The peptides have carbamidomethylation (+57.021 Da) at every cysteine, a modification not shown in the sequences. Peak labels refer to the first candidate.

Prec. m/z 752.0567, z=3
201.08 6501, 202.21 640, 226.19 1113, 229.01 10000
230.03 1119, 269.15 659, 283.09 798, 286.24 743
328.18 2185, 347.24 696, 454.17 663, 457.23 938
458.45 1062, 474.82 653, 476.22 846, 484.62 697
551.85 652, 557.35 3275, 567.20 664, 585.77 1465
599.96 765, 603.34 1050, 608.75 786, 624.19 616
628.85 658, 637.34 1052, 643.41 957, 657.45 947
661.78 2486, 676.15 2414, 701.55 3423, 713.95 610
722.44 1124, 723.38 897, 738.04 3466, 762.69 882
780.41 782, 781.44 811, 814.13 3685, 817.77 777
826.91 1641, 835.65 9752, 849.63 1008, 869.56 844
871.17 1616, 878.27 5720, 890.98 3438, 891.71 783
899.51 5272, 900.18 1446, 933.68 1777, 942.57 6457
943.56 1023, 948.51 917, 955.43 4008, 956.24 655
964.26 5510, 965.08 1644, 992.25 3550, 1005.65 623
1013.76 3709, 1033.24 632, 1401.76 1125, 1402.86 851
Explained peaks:
| m/z | ion |
|---|---|
| 347.24 | y3 |
| 476.22 | y4 |
| 948.51 | y9 |
| 474.82 | y9++ |
| 603.34 | y11++ |
| 1401.76 | y13 |
| 701.55 | y13++ |
| 835.65 | y15++ |
| 871.17 | y16++ |
| 899.51 | y17++ |
| 964.26 | y18++ |
| 1013.76 | y19++ |
| 676.15 | y19+++ |
| 713.95 | y20+++ |
| 229.01 | b2 |
| 328.18 | b3 |
| 457.23 | b4 |
| 567.20 | b6-H2O |
| 201.08 | a2 |
| 557.35 | y15+++ or a6 |
| 826.91 | y15-NH3++ or y15-H2O++ |
| 1402.86 | y13 isotope |
Peptide: DLVEGAPK(carb)PVKEGATKDEAEK
Match confidence: 85%
Other candidates: none close
Precursor mass error: -0.3 ppm
Explained intensity: 50%
Organism: Methylorubrum extorquens
Precursor neutral mass: 2253.148 Da
Order taken from the database: P7-K8, P9-V10, K11-E12, G13-D17, A19-K21

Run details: This sample is of Methylorubrum extorquens PA1 origin. Experimental condition: strain: PA1; material: bacterial cells. Protease: trypsin. Mass spectrometer Orbitrap Fusion, fragmentation HCD. Fragment masses are of low resolution, good to about 0.5 m/z.